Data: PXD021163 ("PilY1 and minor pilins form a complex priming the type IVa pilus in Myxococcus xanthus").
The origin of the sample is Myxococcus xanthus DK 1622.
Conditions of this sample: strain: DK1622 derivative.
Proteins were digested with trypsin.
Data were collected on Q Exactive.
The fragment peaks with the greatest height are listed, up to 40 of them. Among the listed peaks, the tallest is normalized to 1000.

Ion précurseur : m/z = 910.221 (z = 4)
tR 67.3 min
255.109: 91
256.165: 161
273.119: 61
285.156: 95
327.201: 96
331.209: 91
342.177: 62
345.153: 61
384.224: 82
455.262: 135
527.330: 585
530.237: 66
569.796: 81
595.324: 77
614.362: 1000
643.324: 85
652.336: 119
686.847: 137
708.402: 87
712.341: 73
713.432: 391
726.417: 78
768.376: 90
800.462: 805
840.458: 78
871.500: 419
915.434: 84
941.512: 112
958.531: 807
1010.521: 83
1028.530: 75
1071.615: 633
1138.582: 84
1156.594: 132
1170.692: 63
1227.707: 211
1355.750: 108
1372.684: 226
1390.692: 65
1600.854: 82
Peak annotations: {"y(3) +VGR": 331.209, "y(5) +PV": 527.330, "y(6) +S": 614.362, "y(7) +V": 713.432, "y(8) +S": 800.462, "y(9) +A": 871.500, "y(10) +S": 958.531, "y(11) +L": 1071.615, "y(12) +V": 1170.692, "y(13) +G": 1227.707, "y(14) +Q": 1355.750, "y(17) +GGM": 1600.854, "b(3) +LAA": 256.165, "b(4) +A": 327.201, "b(5) +G": 384.224, "b(6) +A": 455.262, "b(9) +GTL": 726.417, "b(10) +N": 840.458, "b(11) +T": 941.512, "b(12) +S": 1028.530, "b(13) +Q": 1156.594, "b(15) +FS": 1390.692, "b(8)-H2O": 595.324, "b(9)-H2O": 708.402, "b(12)-H2O": 1010.521, "b(13)-H2O": 1138.582, "b(15)-H2O": 1372.684, "internal-GQS-H2O": 255.109, "internal-GQS": 273.119, "internal-VGQ": 285.156}
Likeliest peptide: LAAAGAGTLNTSQFSYVGQSLGGMQGVLSASVSPVVGR
Estimated confidence: 99%
Mods: none; Formula: C157H257N45O52S; Calculated mass: 3636.8570 Da; Backbone bonds with an ion: 22 of 37